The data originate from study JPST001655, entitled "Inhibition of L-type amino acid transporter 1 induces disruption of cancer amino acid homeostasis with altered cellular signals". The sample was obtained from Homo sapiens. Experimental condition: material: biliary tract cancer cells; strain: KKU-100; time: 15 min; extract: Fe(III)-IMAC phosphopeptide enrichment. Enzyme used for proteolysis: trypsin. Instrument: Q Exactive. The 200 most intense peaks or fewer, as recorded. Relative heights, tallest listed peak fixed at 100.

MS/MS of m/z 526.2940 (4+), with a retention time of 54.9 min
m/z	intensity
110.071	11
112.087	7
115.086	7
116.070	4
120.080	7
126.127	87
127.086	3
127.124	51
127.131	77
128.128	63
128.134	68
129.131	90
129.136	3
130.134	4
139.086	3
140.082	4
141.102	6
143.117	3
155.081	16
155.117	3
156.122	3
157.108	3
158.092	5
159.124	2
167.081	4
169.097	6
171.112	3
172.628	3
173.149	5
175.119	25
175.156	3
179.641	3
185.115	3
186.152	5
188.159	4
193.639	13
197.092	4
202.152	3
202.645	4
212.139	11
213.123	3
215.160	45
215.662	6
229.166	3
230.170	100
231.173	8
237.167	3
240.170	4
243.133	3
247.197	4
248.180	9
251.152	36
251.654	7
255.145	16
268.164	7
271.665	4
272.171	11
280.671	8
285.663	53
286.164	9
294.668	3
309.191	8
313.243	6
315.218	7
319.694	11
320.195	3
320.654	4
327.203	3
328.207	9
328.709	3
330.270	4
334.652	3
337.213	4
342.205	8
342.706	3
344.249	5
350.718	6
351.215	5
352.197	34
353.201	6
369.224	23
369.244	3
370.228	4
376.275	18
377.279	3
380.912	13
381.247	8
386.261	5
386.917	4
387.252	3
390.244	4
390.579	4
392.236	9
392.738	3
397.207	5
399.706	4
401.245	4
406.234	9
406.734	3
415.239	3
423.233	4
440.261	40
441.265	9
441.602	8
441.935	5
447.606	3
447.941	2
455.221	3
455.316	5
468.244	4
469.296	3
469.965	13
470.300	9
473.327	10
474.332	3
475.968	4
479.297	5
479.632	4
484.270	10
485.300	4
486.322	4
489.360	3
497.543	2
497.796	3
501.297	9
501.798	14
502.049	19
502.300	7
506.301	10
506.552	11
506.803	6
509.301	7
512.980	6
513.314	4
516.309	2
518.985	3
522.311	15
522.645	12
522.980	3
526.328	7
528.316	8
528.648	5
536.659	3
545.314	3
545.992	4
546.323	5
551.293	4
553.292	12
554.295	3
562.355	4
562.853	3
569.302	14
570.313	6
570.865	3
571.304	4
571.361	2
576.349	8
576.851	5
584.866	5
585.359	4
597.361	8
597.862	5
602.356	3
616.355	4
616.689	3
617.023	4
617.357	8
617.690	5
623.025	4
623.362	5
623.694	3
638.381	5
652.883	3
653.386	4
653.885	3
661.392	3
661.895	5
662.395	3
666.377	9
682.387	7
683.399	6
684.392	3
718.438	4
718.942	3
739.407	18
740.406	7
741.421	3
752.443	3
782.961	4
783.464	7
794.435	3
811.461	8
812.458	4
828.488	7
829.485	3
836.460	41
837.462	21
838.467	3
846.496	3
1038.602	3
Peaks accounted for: y1 +R at 175.119, y2 +P at 272.171, y3 +P at 369.224, y3++ at 185.115, y4 +A at 440.261, y5 +E at 569.302, y6 +L at 682.387, y7 +G at 739.407, y8 +P at 836.460, y9++ +K(+229.16) at 597.361, y10++ +Q at 661.392, b1++ +(+229.16)-R at 193.639, b2 +D at 501.297, b2++ at 251.152, b3++ +S(+79.97) at 334.652, b5++ +LQ at 455.221, y1-H2O at 157.108, y1-NH3 at 158.092, y2-NH3 at 255.145, y3-H2O at 351.215, y3-NH3 at 352.197, y4-NH3 at 423.233, y5-H2O at 551.293, y10-NH3++ at 652.883, y12-H3PO4++ at 752.443, b2-NH3 at 484.270, b3-H3PO4 at 570.313, b3-H3PO4++ at 285.663, b4-H3PO4 at 683.399, b4-H3PO4++ at 342.205, b5-H3PO4 at 811.461, b5-H3PO4++ at 406.234, b6-H3PO4++ at 584.866, b8-H3PO4++ at 661.895, b9-H3PO4++ at 718.438, b10-H3PO4++ at 782.961, prec-H3PO4++++ at 501.798, PG-CO internal at 127.086, AP-CO internal at 141.102, GL-CO internal at 143.117, PG internal at 155.081, AP internal at 169.097, GL internal at 171.112, LE internal at 243.133, PGL internal at 268.164, PGLE internal at 397.207, K(+229.16)P internal at 455.316, PGLEA internal at 468.244, QK(+229.16) internal at 486.322, immonium R-NH3 at 112.087, whole tag at 230.170, reporter at 126.127, reporter at 127.124, reporter at 127.131, reporter at 128.128, reporter at 128.134, reporter at 129.131, reporter at 129.136, reporter at 130.134, whole tag iso1 at 231.173, b2++ iso1 at 251.654, b3-H3PO4++ iso1 at 286.164, b4-H3PO4++ iso1 at 342.706, y3-NH3 iso1 at 353.201, y3 iso1 at 370.228, b5-H3PO4++ iso1 at 406.734, y4 iso1 at 441.265, prec-H3PO4++++ iso1 at 502.049, prec-H3PO4++++ iso2 at 502.300, y9++ iso1 at 597.862, y10-NH3++ iso1 at 653.386, y10-NH3++ iso2 at 653.885, b8-H3PO4++ iso1 at 662.395, b9-H3PO4++ iso1 at 718.942, y7 iso1 at 740.406, b10-H3PO4++ iso1 at 783.464, b5-H3PO4 iso1 at 812.458, y8 iso1 at 837.462, y8 iso2 at 838.467
Ranked matches:
  (+229.16)-RDS(+79.97)LQK(+229.16)PGLEAPPR [very strong, 99%]
Calculated monoisotopic mass: 2101.1451 Da
Matched intensity: 65%
Bond coverage: 13 of 13
Observed mass: 2101.147 Da